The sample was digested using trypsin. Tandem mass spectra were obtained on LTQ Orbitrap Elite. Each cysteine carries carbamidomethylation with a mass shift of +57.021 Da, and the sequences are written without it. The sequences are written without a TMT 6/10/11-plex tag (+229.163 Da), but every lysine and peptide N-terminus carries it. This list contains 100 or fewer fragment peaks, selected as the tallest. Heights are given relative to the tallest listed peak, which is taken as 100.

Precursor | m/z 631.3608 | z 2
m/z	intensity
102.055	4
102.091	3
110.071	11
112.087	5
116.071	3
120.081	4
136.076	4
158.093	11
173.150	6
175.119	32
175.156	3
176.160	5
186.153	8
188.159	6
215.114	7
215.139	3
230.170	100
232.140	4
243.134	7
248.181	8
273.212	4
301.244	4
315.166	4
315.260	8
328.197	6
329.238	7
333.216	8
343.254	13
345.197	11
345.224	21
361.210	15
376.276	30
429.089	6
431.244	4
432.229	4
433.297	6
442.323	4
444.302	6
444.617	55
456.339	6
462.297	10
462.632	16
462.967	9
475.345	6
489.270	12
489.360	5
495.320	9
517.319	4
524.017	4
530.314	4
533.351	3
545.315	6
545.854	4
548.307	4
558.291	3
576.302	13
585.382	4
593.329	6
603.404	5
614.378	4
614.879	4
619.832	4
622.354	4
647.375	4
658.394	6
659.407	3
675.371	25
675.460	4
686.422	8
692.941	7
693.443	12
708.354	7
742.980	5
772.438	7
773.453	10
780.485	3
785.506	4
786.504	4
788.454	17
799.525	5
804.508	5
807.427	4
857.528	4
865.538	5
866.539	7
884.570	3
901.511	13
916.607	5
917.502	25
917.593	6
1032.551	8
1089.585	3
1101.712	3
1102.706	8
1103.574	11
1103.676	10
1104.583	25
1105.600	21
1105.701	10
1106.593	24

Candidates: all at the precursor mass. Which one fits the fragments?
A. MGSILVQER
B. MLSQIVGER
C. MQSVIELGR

C.

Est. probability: 0.99
Assignments: cleaved tag = 230.170 | y1 = 175.119 | b6 = 917.502 | b4 = 675.371 | y3 = 345.224 | b5 = 788.454 | b1 = 361.210 | y8 = 901.511 | b3 = 576.302 | b2 = 489.270 | y1-NH3 = 158.093 | y7 = 773.453 | a1 = 333.216 | y6 = 686.422 | y2-NH3 = 215.114 | y3-NH3 = 328.197 | immonium R-NH3 = 112.087 | a4 = 647.375 | y2 = 232.140 | internal-QSV = 315.166 | immonium E = 102.055 | a3 = 548.307 | precursor-H2O^2 = 622.354 | b3-H2O = 558.291